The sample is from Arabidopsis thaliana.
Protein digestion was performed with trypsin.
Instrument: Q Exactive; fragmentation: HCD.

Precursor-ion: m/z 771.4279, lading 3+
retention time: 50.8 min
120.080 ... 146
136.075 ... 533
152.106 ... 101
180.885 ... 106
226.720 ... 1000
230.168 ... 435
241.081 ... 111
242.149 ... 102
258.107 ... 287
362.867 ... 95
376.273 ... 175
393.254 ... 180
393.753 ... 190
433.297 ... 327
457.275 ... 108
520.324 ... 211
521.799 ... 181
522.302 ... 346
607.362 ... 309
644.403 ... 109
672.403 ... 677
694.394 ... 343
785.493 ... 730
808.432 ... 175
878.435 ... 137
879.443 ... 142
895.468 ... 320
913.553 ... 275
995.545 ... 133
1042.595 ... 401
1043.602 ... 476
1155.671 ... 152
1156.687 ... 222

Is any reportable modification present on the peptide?
Yes, as follows: a TMT 6/10/11-plex tag on the N-terminus and a TMT 6/10/11-plex tag on K17.

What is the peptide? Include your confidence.
(tmt)-LESLLQELYVSNSSSGK(tmt), 0.99

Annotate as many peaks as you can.
  785.493 b5
  672.403 b4
  136.075 immonium Y
  1043.602 b7+i
  230.168 cleaved tag
  1042.595 b7
  694.394 y5
  433.297 y2
  895.468 y7
  607.362 y4
  258.107 QE internal
  913.553 b6
  520.324 y3
  376.273 y1
  808.432 y6
  1155.671 b8
  879.443 y7-NH3+i
  878.435 y7-NH3
  242.149 LQ internal

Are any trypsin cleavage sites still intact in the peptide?
Count: 0.

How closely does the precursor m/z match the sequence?
With a calculated m/z of 771.4298, the error comes to -2.5 ppm.